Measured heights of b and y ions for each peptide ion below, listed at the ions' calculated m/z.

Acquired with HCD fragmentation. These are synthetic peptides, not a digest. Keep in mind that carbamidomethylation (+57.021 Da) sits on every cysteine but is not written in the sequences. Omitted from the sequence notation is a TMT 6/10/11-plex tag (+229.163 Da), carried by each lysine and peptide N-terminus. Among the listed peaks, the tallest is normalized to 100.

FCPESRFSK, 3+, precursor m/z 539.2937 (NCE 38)
305.692 1 y3 2+
376.276 15 y1
377.239 17 b1
383.742 3 y4 2+
427.258 100 y5 2+
463.308 33 y2
503.753 10 b6 2+
537.269 46 b2
540.306 13 y7 2+
610.376 29 y3
620.321 13 y8 2+
634.322 1 b3
763.365 25 b4
850.397 3 b5
1079.605 1 y7

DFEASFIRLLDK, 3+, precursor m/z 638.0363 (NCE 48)
345.197 76 b1
376.276 100 y1
437.290 2 y5 2+
491.303 36 y2
492.266 22 b2
493.832 2 y6 2+
598.319 8 b8 2+
604.387 26 y3
610.882 1 y8 2+
621.308 54 b3
646.400 6 y9 2+
654.861 2 b9 2+
692.345 38 b4
710.922 2 y10 2+
711.403 3 b10 2+
717.471 18 y4
768.917 9 b11 2+
779.377 50 b5
784.456 4 y11 2+
926.446 18 b6
1039.530 5 b7

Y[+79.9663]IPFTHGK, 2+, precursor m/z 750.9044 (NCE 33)
336.206 2 y4 2+
376.276 22 y1
433.297 58 y2
458.266 11 y6 2+
473.200 78 b1
514.808 7 y7 2+
570.356 38 y3
586.284 87 b2
671.404 31 y4
683.337 3 b3
818.472 7 y5
830.405 19 b4
915.525 100 y6
931.453 6 b5
1028.609 12 y7
1068.512 9 b6
1125.533 4 b7